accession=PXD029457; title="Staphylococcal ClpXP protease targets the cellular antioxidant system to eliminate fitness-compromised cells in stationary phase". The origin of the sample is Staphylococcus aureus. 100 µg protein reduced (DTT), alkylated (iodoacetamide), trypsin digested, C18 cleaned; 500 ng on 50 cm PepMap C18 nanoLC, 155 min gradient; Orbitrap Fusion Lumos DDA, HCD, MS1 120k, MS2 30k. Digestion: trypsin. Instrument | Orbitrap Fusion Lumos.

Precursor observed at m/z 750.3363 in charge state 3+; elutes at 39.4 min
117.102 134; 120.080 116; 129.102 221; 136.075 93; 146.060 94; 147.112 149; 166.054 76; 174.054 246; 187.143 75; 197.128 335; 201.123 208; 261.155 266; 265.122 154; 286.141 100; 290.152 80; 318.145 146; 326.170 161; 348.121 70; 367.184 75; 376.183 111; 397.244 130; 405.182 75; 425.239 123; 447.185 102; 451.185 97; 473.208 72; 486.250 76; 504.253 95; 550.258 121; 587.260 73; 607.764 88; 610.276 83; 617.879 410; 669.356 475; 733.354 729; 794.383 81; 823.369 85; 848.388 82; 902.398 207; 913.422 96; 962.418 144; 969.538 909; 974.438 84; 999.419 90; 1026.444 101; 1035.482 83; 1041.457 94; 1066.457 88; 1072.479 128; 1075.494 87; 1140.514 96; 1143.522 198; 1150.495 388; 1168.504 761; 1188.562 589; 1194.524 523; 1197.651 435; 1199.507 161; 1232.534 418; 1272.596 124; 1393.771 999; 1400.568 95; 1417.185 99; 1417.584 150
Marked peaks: 147.112 y1+ +K | 261.155 y2+ +N | 376.183 y3+ +D | 733.354 y6+ +PM(ox)I | 367.184 y6++ | 848.388 y7+ +D | 962.418 y8+ +N | 318.145 b2+ +VW(diox) | 447.185 b3+ +E | 1026.444 b9+ | 1140.514 b10+ +N | 129.102 y1-H2O+ | 669.356 y6-CH4SO+ | 473.208 y8-NH3++ | 1066.457 y18-H2O++ | 290.152 a2+ | 120.080 imm. F
Best candidate: VW(diox)EASGHLNNFNDPM(ox)IDNK
Confidence in the match: 85%
Modified residues: dioxidation on W2 and oxidation on M15
Backbone bonds with an ion: 10 of 18
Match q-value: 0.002
Taxon: Staphylococcus aureus
Measured neutral mass: 2247.987 Da
Order taken from the database: V1-W2, A4-N9, P14-I16